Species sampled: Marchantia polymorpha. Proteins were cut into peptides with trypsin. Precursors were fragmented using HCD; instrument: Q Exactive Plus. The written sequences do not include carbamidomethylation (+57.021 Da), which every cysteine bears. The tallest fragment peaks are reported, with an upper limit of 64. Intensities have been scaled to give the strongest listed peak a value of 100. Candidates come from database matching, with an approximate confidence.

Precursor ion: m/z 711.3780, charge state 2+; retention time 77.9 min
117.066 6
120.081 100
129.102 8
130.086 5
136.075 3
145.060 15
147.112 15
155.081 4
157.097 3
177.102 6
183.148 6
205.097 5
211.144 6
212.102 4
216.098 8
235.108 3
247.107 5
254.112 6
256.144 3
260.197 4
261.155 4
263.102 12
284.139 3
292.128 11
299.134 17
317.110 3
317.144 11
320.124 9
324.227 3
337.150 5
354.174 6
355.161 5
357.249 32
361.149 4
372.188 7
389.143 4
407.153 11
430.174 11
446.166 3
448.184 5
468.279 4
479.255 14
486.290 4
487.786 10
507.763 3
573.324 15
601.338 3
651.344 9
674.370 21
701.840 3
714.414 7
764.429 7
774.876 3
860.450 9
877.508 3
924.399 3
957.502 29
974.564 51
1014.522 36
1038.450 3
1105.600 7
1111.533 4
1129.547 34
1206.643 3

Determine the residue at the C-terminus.
Lysine, written K.

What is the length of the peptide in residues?
Number of residues: 13.

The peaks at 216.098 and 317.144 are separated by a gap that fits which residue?
It works out to 101.046, which fits threonine (T) (residue mass 101.048).

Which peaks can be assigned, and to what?
117.066 a2; 129.102 y1-H2O; 130.086 y1-NH3; 136.075 imm(Y); 145.060 b2; 147.112 y1; 216.098 b3; 261.155 y2; 299.134 b4-H2O; 317.144 b4; 324.227 internal PLI; 430.174 b5-H2O; 448.184 b5; 487.786 y8 2+; 651.344 y5; 714.414 internal PLIYNI; 764.429 y6; 877.508 y7; 974.564 y8; 1105.600 y9; 1206.643 y10

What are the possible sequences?
SGATMPLIYNINK
P(correct): 99%
Lower-ranked matches: none in contention
Likely also present: SGFDGPWTSEPLK, 2+, precursor 710.84. Ions: 260.197 y2; 292.128 b3; 357.249 y3; 407.153 b4; 486.290 y4; 573.324 y5; 674.370 y6; 860.450 y7; 957.502 y8; 1014.522 y9; 1129.547 y10